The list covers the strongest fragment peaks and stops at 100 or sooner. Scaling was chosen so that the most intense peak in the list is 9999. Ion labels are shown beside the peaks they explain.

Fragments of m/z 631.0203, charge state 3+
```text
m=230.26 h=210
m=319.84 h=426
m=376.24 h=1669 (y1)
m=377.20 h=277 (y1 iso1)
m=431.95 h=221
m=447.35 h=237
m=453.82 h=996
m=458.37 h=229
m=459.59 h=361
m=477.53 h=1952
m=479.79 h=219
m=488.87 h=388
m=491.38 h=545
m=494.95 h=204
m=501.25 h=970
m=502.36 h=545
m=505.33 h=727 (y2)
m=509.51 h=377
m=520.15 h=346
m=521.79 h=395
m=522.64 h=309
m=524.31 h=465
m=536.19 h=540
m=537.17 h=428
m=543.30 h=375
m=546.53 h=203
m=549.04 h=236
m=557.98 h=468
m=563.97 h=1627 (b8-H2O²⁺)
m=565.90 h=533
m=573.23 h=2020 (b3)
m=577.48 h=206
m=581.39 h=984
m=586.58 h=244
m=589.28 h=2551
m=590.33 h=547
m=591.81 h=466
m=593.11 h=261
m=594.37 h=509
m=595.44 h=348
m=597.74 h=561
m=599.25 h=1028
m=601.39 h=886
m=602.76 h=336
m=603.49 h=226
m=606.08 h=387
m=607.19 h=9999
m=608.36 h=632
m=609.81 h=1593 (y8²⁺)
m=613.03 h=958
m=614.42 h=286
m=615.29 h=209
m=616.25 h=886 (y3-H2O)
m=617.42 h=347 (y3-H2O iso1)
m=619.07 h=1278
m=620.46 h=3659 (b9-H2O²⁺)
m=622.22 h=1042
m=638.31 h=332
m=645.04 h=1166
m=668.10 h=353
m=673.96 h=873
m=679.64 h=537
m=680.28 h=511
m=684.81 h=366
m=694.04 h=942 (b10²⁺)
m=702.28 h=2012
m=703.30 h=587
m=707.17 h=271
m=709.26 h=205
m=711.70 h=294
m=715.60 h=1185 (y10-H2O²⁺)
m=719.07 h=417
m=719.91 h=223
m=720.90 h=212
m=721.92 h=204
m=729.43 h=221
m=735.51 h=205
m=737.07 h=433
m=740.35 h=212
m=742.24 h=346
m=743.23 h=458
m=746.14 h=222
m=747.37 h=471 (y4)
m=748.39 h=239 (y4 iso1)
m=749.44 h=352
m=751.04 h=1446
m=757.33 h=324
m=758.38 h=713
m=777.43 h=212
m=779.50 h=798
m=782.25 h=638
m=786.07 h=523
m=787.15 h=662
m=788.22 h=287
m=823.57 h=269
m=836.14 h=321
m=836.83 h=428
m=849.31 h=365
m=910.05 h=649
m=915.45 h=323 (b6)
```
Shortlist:
1. (tmt)-DVETLQQTIEEK(tmt) [0.90]
Mods: a TMT 6/10/11-plex tag on the N-terminus and a TMT 6/10/11-plex tag on K12 | Elemental formula: C76[13C]8H141N17[15N]2O29 | Theoretical neutral mass: 1890.0352 Da | Precursor error: +2.1 ppm | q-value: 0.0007 | Species: Homo sapiens | Observed mass: 1890.039 Da | Order not fixed by the main ion series: D1-E3, L5-Q6, Q7-T8, I9-E10

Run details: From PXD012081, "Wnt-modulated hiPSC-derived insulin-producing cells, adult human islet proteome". The specimen is from Homo sapiens. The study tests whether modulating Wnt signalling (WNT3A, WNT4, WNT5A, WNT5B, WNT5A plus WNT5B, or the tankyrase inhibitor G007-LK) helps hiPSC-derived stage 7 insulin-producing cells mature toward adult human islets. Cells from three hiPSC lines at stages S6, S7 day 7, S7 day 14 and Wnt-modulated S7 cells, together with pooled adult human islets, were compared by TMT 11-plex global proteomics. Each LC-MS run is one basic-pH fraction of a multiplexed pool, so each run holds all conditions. Conditions of this sample: run type: fraction series; material: hiPSC-derived pancreatic endocrine cells and adult pancreatic islets (mixed in TMT pool); extract: basic pH reversed-phase peptide fraction. Cleavage enzyme: trypsin. Setup: Orbitrap Fusion, CID. Low-resolution MS/MS; allow 0.5 m/z on fragment masses.